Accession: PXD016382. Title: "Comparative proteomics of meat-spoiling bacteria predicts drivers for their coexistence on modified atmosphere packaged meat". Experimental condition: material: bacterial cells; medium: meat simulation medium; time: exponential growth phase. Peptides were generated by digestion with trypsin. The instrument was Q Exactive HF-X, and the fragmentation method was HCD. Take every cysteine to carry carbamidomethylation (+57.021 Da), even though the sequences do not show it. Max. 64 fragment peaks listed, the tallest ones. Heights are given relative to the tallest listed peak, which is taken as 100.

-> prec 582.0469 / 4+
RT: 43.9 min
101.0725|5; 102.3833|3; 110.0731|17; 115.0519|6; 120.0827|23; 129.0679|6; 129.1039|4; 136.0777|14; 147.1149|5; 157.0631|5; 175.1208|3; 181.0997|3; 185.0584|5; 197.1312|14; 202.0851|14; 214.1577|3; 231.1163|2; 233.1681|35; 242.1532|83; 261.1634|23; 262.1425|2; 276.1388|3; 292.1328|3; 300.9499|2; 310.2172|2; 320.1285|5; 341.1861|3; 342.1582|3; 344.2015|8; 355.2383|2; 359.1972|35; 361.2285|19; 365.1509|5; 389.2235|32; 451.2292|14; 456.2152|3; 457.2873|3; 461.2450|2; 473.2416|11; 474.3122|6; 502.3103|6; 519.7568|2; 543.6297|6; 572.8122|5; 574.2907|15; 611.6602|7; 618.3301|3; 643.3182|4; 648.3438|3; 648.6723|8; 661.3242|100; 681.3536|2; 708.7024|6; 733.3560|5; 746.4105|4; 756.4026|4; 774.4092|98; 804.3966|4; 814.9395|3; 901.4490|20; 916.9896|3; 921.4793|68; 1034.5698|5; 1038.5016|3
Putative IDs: {"SNYQGFHIQVLHPADENTVR": "99%"}
PTMs: none
Formula: C102H153N31O32
Theoretical neutral mass: 2324.1298 Da
Matched intensity: 21%
Backbone bonds with an ion: 11 of 19
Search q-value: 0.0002
Measured neutral mass: 2324.158 Da
Fragment matches: 175.12 is y1 | 618.33 is y5 | 733.36 is y6 | 804.40 is y7 | 901.45 is y8 | 451.23 is y8^2 | 1038.50 is y9 | 519.76 is y9^2 | 746.41 is y13^2 | 814.94 is y14^2 | 543.63 is y14^3 | 916.99 is y16^2 | 611.66 is y16^3 | 708.70 is y18^3 | 202.09 is b2 | 365.15 is b3 | 681.35 is y12-NH3^2 | 185.06 is b2-NH3 | 101.07 is imm Q | 110.07 is imm H | 120.08 is imm F | 136.08 is imm Y
Likely also present: GALFISTNPDK [z=2] - 129.07 is b2 | 147.11 is y1 | 242.15 is b3 | 262.14 is y2 | 359.20 is y3 | 389.22 is b4 | 473.24 is y4 | 502.31 is b5 | 574.29 is y5 | 661.32 is y6 | 774.41 is y7 | 921.48 is y8 | 1034.57 is y9